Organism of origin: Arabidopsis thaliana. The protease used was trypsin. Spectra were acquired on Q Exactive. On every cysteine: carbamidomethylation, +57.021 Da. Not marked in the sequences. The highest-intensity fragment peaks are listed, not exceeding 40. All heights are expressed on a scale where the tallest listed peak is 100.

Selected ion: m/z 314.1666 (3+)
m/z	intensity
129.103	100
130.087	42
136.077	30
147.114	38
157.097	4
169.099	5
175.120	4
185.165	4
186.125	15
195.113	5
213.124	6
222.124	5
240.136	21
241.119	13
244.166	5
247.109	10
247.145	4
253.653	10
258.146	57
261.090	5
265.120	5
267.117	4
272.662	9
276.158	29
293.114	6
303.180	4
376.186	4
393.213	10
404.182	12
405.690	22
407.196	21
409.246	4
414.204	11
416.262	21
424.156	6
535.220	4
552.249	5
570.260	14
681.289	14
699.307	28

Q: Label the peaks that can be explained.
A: y1-H2O = 129.103, y1-NH3 = 130.087, Imm-Y = 136.077, y1 = 147.114, y2-H2O = 258.146, int ME = 261.090, int EY-CO = 265.120, y2 = 276.158, int EY = 293.114, y6-NH3++ = 405.690, y3 = 407.196, y6++ = 414.204, int EYM = 424.156, y4-H2O = 552.249, y4 = 570.260, y5-H2O = 681.289, y5 = 699.307

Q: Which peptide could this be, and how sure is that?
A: IKEYMEK
Estimated confidence: confident, 99%
Other contenders: -

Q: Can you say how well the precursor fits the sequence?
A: The calculated value is m/z 314.1651, and the resulting error is +4.7 ppm.